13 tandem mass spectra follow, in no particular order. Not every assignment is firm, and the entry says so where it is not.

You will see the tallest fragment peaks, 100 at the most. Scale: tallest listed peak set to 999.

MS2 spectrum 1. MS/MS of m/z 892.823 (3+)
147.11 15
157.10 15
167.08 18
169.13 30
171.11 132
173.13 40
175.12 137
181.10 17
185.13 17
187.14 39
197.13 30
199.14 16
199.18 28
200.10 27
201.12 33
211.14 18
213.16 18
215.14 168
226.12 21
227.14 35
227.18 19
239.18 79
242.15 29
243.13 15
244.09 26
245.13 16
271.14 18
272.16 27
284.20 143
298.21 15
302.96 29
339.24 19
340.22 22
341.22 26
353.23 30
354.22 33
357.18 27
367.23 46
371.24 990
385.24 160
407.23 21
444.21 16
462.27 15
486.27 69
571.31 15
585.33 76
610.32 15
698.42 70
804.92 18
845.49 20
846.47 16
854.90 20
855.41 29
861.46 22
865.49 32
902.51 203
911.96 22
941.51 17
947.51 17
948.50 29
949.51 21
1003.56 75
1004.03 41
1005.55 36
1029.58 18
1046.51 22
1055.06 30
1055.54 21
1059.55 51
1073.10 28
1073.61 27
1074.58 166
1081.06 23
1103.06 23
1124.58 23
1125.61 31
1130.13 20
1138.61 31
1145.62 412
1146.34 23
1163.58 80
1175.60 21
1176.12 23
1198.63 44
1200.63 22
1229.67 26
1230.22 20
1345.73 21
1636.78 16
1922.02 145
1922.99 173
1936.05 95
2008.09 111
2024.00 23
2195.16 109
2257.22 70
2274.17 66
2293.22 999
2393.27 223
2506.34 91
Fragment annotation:
y1 175.12
y3 371.24
y4 486.27
y5 585.33
y6 698.42
y7 845.49
y8 902.51
y9 1003.56
y10 1074.58
y11 1145.62
y15(2+) 804.92
y16(2+) 861.46
y18 1936.05
y21 2195.16
y23 2393.27
y24 2506.34
b2 171.11
b3 284.20
b4 385.24
y3-18 353.23
y3-17 354.22
b4-18 367.23
PV-28 internal 169.13
LT-28 internal 187.14
PV internal 197.13
LL-28 internal 199.18
AQ internal 200.10
LV internal 213.16
LT internal 215.14
LL internal 227.18
AQA internal 271.14
PSTA internal 357.18
Call: GLLTPSTATLLLEAQAATGFLVDPVR plus a sodium ion in place of a proton (+21.982 Da), site not determined
Estimated confidence: 90%

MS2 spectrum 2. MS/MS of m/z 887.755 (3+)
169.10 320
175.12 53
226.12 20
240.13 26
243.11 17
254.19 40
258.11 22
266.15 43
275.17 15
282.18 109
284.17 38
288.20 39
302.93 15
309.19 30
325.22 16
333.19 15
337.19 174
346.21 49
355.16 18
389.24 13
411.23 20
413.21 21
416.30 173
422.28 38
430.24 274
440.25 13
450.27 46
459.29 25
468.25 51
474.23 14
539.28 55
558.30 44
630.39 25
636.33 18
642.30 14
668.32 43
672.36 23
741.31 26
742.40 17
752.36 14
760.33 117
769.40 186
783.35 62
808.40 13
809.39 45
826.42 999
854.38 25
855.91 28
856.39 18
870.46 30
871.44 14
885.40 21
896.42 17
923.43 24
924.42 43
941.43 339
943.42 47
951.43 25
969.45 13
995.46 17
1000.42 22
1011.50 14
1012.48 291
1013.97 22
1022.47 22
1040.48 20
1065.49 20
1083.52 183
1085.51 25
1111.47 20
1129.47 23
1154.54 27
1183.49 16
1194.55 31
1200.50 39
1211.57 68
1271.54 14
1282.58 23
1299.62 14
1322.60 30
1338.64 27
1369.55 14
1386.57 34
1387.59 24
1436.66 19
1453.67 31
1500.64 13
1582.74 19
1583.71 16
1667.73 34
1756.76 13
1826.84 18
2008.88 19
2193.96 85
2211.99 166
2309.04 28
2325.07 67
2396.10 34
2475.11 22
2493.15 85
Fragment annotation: no ion series assigned
Call: unidentified

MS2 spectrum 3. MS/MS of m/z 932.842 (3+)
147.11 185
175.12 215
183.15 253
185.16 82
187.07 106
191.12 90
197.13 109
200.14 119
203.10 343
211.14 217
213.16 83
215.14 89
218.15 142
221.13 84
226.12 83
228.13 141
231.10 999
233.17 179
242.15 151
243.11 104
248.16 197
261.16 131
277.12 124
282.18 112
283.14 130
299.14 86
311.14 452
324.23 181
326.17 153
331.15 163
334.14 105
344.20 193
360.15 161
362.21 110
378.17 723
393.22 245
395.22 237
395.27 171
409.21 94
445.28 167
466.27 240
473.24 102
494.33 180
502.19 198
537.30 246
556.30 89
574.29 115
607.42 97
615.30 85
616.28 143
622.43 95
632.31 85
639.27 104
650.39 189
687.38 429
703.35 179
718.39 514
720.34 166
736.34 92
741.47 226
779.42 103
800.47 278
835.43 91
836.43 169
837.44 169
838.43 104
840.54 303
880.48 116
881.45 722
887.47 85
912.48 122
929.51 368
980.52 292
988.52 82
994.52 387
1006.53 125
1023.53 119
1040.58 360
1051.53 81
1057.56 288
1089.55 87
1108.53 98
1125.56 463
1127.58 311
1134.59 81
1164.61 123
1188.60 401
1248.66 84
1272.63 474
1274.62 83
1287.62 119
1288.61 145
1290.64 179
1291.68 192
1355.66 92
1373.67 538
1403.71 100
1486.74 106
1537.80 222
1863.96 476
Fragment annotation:
y1 147.11
y2 218.15
y4 445.28
y6 687.38
y6(2+) 344.20
y7 800.47
y8 929.51
y9 1057.56
y10 1188.60
b7 741.47
b8 840.54
y2-18 200.14
y8-17 912.48
a2 191.12
Call: AFKPILAVIQAGGDNLMQEINQNLAK
Estimated confidence: 90%
Mods: none
Intensity explained: 17%
Bond coverage: 10 of 25
Specificity: one end was not made by the enzyme

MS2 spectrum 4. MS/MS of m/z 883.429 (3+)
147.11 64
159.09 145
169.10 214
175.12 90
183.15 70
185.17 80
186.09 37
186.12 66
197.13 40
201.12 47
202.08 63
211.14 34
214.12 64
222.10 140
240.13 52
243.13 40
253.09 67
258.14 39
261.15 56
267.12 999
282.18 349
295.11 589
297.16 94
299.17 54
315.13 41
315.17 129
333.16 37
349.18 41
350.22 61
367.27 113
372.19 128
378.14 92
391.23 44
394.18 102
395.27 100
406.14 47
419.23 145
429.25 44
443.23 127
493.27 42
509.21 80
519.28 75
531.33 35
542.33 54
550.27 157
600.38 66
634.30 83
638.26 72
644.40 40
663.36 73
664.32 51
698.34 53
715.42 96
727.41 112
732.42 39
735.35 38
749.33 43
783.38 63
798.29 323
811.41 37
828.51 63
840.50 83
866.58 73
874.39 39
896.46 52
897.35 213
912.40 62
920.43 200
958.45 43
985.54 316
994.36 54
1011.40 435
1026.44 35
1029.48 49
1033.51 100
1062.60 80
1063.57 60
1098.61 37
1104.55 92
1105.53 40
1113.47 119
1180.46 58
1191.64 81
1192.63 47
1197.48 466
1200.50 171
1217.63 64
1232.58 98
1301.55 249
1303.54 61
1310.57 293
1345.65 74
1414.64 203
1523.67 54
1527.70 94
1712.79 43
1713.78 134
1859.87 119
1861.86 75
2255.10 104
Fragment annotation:
y1 147.11
y4 519.28
y5 634.30
y6 749.33
y7 912.40
y8 1026.44
y9 1113.47
y10 1200.50
y11 1301.55
y12 1414.64
y15 1713.78
y20 2255.10
b2 295.11
b3 394.18
b10-17 1104.55
b11-17 1217.63
a2 267.12
PAL internal 282.18
PALI internal 395.27
PALIF internal 542.33
Call: MYVPALIFGQ[Deamidated]LLTSSNYDDDEKK
Estimated confidence: 55%
Alternative assignments: MYVPALIFGQLLTSSNYDDDEKK as its M+1 isotope, probability 10%
Deamidation and a 13C precursor both add about 1 Da.

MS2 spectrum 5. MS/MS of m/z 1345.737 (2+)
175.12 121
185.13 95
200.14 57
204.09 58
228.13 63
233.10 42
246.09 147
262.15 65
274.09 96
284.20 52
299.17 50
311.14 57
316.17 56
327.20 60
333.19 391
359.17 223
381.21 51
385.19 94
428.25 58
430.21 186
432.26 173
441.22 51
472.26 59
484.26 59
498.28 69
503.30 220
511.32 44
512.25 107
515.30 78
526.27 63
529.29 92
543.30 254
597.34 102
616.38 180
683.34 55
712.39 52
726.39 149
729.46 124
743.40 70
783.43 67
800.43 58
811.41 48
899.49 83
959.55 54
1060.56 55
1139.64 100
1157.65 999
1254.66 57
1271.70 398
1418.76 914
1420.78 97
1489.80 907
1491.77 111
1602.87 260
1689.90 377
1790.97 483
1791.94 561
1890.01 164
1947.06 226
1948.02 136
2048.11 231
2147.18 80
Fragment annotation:
y1 175.12
y2 262.15
y3 333.19
y4 432.26
y5 503.30
y6 616.38
y7 729.46
y9 959.55
y11 1157.65
y14 1489.80
y15 1602.87
y16 1689.90
y17 1790.97
y18 1890.01
y19 1947.06
y20 2048.11
y21 2147.18
b2 185.13
b3 316.17
b4 430.21
b5 543.30
b7 743.40
b8 800.43
b9 899.49
b13 1271.70
b14 1418.76
y11-18 1139.64
b5-17 526.27
b7-17 726.39
b13-17 1254.66
a5 515.30
NL-28 internal 200.14
NL internal 228.13
MN internal 246.09
LAV internal 284.20
NLV internal 327.20
IMN internal 359.17
NLVT internal 428.25
IMNL internal 472.26
Call: AIMNLVTGVTSLAFNPTTEILAVASR as its M+1 isotope
Estimated confidence: 99%
Mods: none
Intensity explained: 79%
Bond coverage: 22 of 25

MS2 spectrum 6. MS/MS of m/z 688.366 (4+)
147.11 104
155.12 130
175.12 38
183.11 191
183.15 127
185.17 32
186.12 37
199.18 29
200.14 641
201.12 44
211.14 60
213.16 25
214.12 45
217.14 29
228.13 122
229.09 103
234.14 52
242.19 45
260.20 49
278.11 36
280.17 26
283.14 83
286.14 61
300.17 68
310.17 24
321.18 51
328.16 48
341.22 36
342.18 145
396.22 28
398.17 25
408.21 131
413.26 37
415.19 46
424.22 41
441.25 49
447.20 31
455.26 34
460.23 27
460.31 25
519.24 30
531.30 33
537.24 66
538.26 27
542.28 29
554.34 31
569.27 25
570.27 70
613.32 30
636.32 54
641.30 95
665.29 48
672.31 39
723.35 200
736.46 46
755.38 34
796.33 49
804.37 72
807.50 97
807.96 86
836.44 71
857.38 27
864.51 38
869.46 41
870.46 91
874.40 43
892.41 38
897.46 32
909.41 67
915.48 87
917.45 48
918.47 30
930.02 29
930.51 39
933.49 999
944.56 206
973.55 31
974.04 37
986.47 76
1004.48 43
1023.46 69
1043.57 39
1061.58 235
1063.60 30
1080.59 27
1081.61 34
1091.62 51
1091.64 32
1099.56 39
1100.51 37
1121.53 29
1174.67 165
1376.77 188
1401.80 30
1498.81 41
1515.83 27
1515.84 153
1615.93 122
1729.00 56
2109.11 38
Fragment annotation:
y1 147.11
y2 234.14
y3 321.18
y4 408.21
y6 636.32
y7 723.35
y8 836.44
y9 933.49
y10 1061.58
y10(2+) 531.30
y11 1174.67
y13 1401.80
y14 1515.84
y15(2+) 807.96
y17(2+) 930.02
y19 2109.11
b2 228.13
b3 342.18
b8 892.41
b9 1023.46
y5-18 519.24
y9-18 915.48
y10-18 1043.57
y14-17 1498.81
a2 200.14
IS-18 internal 183.11
PI-28 internal 183.15
IV-28 internal 185.17
GK internal 186.12
IS internal 201.12
PI internal 211.14
IV internal 213.16
VN internal 214.12
NN internal 229.09
LK internal 242.19
VNN internal 328.16
NLL internal 341.22
NGKN[Deamidated] internal 415.19
IVNN internal 441.25
NNLL internal 455.26
PISVES internal 613.32
y17(2+) M+1 930.51
Call: NLNGKN[Deamidated]YSMIVNNLLKPISVESSSK
Estimated confidence: 55%
Alternative assignments: NLN[Deamidated]GKNYSMIVNNLLKPISVESSSK, probability 35%

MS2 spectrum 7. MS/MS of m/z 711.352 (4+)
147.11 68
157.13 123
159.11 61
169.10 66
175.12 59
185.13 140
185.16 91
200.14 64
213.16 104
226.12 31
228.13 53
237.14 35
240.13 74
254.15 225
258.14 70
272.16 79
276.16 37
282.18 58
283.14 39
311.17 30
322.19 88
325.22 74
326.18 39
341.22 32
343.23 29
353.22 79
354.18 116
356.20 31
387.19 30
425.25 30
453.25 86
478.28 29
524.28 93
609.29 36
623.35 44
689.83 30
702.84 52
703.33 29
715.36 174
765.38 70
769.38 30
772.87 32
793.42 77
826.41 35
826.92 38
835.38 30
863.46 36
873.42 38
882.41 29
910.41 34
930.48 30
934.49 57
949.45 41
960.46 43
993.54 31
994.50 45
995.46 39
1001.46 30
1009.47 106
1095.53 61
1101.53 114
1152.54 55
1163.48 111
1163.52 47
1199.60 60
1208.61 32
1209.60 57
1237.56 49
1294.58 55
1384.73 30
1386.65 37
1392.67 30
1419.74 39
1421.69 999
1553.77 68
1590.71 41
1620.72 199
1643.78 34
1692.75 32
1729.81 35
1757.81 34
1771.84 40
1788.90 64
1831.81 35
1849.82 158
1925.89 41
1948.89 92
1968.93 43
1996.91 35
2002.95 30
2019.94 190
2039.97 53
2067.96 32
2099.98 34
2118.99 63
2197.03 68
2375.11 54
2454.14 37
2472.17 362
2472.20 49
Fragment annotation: no ion series assigned
Call: no peptide assigned

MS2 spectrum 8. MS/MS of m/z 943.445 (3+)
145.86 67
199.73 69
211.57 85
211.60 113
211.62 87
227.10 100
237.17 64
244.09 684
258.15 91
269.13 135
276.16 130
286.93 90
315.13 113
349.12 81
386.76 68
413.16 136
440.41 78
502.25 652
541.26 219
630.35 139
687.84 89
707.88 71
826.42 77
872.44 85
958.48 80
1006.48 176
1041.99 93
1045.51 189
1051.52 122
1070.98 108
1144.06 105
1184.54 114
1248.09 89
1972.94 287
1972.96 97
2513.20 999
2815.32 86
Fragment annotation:
y2 276.16
y4 502.25
y5 630.35
y8 958.48
y9 1045.51
y13(2+) 687.84
y18 1972.94
y21(2+) 1144.06
y23 2513.20
b3 244.09
b4 315.13
y2-18 258.15
y23-18(2+) 1248.09
PE internal 227.10
PEGE internal 413.16
PEGEK internal 541.26
Call: GDAAPEGEKPDEKESGGKSEAQKPEEK as its M+1 isotope
Estimated confidence: 90%
Mods: none
Intensity explained: 68%
Bond coverage: 10 of 26

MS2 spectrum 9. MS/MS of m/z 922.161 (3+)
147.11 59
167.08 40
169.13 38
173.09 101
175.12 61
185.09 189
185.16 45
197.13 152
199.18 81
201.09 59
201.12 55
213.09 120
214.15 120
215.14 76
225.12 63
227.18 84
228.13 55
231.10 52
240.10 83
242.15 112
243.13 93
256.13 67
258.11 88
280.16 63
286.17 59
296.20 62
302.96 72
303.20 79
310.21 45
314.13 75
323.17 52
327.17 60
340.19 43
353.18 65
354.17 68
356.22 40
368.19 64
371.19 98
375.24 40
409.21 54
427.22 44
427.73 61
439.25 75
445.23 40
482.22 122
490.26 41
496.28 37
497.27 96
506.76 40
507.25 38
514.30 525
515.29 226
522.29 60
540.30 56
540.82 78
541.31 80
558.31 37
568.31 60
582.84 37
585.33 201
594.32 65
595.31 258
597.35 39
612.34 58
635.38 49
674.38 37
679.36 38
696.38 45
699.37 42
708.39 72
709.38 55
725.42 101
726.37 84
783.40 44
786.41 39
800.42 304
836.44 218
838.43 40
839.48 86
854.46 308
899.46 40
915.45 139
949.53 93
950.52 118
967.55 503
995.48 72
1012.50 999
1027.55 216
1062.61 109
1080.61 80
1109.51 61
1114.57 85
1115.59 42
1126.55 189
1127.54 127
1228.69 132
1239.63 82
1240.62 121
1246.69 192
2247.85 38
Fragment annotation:
y1 147.11
y3 303.20
y5 514.30
y6 585.33
y8 800.42
y9 915.45
y10 1012.50
y10(2+) 506.76
y11 1127.54
y12 1240.62
y17(2+) 899.46
b2 242.15
b3 371.19
b5 612.34
b6 725.42
b7 854.46
b8 967.55
b9 1080.61
y3-17 286.17
y5-17 497.27
y6-17 568.31
y8-17 783.40
y10-17 995.48
y11-18 1109.51
b2-17 225.12
b3-18 353.18
b3-17 354.17
b4-17 482.22
b5-18 594.32
b5-17 595.31
b6-17 708.39
b7-18 836.44
b8-18 949.53
b8-17 950.52
b9-18 1062.61
a2 214.15
N[Deamidated]P-28 internal 185.09
LT-18 internal 197.13
LL-28 internal 199.18
N[Deamidated]P internal 213.09
LT internal 215.14
LL internal 227.18
TE internal 231.10
EQ-18 internal 240.10
IE internal 243.13
EQ internal 258.11
LLE internal 356.22
PNGV internal 368.19
ILN[Deamidated]P internal 439.25
Call: QIEQLLELLTTEILN[Deamidated]PDSQAPNGVK
Estimated confidence: 70%
Alternative assignments: QIEQLLELLTTEILNPDSQAPNGVK as its M+1 isotope, probability 20%
Deamidation and a 13C precursor both add about 1 Da.

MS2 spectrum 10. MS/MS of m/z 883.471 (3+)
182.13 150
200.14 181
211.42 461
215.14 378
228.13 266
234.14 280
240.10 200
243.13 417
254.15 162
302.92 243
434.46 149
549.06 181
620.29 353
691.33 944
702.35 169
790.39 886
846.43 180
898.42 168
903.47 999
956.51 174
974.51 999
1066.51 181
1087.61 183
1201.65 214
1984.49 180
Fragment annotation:
y2 234.14
y5 620.29
y6 691.33
y7 790.39
y8 903.47
y9 974.51
y10 1087.61
y11 1201.65
b2 243.13
b6 702.35
y9-18 956.51
b8-17 898.42
a2 215.14
LN-28 internal 200.14
LN internal 228.13
Call: LEMNTLNVM[Oxidation]LGTLNLALVAEQESK as its M+1 isotope
Estimated confidence: 85%
Mods: oxidation on M9
Intensity explained: 76%
Bond coverage: 10 of 23

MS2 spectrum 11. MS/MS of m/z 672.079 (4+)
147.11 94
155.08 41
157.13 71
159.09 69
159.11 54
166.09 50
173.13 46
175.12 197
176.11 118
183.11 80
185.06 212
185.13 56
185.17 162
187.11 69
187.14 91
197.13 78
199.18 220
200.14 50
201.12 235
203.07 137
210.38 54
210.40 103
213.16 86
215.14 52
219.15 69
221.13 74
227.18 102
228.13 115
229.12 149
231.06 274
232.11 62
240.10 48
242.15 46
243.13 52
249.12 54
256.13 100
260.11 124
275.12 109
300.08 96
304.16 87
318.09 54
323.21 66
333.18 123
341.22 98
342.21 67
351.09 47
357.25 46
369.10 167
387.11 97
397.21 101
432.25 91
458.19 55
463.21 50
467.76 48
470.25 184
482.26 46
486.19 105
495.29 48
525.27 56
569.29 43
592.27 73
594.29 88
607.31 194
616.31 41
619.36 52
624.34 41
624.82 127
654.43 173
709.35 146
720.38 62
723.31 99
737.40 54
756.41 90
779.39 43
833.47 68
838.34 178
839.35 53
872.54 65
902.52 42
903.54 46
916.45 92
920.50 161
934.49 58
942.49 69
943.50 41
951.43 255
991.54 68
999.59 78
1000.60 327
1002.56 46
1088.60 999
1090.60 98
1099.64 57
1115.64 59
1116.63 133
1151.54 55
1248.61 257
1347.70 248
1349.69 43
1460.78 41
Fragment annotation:
y1 147.11
y3 470.25
y4 607.31
y4(2+) 304.16
y6 833.47
y7 920.50
y8 991.54
y9 1088.60
y10 1248.61
y10(2+) 624.82
y11 1347.70
y12 1460.78
b2 231.06
b3 318.09
b8 839.35
y10-17(2+) 616.31
b3-18 300.08
b4-18 387.11
b5-18 486.19
a2 203.07
PAS internal 256.13
PASLIH internal 619.36
imm(W) 159.09
Call: DDSSVFTSN[Deamidated]GTLIVC[Carbamidomethyl]PASLIHHWK
Estimated confidence: 85%
Mods: deamidation on N9 and carbamidomethylation on C15
Intensity explained: 34%
Bond coverage: 13 of 23

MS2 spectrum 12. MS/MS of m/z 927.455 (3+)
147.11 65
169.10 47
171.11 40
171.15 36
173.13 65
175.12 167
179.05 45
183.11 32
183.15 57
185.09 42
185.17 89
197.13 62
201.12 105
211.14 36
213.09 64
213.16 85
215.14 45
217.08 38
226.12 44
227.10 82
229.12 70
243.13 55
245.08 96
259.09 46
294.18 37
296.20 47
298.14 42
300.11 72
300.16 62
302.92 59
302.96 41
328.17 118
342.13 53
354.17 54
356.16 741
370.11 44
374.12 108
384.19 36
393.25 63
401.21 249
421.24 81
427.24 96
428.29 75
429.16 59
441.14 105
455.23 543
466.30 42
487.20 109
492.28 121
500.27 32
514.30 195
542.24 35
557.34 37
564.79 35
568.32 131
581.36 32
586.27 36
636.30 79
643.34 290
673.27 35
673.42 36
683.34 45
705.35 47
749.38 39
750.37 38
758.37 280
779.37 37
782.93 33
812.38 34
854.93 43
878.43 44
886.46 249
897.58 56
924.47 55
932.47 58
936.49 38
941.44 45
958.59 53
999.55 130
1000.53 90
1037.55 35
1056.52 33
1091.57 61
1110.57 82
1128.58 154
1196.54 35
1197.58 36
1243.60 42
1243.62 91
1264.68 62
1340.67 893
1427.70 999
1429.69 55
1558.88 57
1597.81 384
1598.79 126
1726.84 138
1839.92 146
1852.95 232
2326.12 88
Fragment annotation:
y1 175.12
y3 401.21
y4 514.30
y5 643.34
y6 758.37
y7 886.46
y8 999.55
y8(2+) 500.27
y9 1128.58
y9(2+) 564.79
y10 1243.62
y11 1340.67
y12 1427.70
y14 1597.81
y15 1726.84
y16 1839.92
y20 2326.12
b3 356.16
b4 455.23
b5 568.32
b6 683.34
b7 812.38
b8 941.44
y3-17 384.19
y9-18 1110.57
y12-18(2+) 705.35
y15-18(2+) 854.93
a3 328.17
a4 427.24
GI internal 171.11
IS-28 internal 173.13
IS-18 internal 183.11
LP-28 internal 183.15
SP internal 185.09
LV-28 internal 185.17
IS internal 201.12
LP internal 211.14
PD internal 213.09
LV internal 213.16
EL-28 internal 215.14
DE-28 internal 217.08
PE internal 227.10
LD internal 229.12
EL internal 243.13
DE internal 245.08
EE internal 259.09
LEG internal 300.16
PDE internal 342.13
DEE internal 374.12
SPDE internal 429.16
LDEE internal 487.20
Call: C[Pyro-carbamidomethyl]LVVLDEELEGISPDELKDELPER
Estimated confidence: 70%

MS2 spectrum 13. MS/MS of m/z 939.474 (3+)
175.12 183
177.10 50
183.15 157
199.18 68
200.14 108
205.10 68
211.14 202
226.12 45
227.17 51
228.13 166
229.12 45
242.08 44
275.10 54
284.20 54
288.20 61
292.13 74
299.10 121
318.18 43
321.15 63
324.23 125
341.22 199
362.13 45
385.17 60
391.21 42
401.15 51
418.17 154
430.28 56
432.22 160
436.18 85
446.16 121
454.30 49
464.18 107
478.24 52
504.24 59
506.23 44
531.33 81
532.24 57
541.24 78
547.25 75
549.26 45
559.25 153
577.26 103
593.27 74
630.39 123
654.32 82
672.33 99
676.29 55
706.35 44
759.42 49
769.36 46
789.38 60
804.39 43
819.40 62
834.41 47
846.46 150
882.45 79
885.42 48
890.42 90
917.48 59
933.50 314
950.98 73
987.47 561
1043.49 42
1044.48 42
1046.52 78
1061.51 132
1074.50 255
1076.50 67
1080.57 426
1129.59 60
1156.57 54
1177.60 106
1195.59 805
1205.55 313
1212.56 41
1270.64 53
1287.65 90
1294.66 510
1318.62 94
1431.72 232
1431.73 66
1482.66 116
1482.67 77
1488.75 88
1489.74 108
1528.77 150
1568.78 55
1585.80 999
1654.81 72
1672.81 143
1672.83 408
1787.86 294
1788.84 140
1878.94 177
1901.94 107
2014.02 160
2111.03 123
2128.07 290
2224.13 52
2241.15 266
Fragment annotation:
y1 175.12
y3 432.22
y4 547.25
y5 676.29
y6 789.38
y7 890.42
y8 987.47
y9 1074.50
y10 1205.55
y11 1318.62
y12 1431.72
y13 1528.77
b6 559.25
b7 672.33
b8 819.40
b10 1061.51
y16-17(2+) 933.50
b6-18 541.24
b7-18 654.32
b10-18 1043.49
b10-17 1044.48
b11-18 1156.57
b12-17 1270.64
AGP internal 226.12
ILP internal 324.23
Call: EFGAGPLFNQILPLLMSPTLEDQER as its M+1 isotope
Estimated confidence: 75%

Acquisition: This one is from Cricetulus griseus. The enzyme used for digestion was trypsin. Data were collected on Q Exactive HF. The peak lists were processed by MaxQuant, which moves fragments of known charge to their 1+ m/z.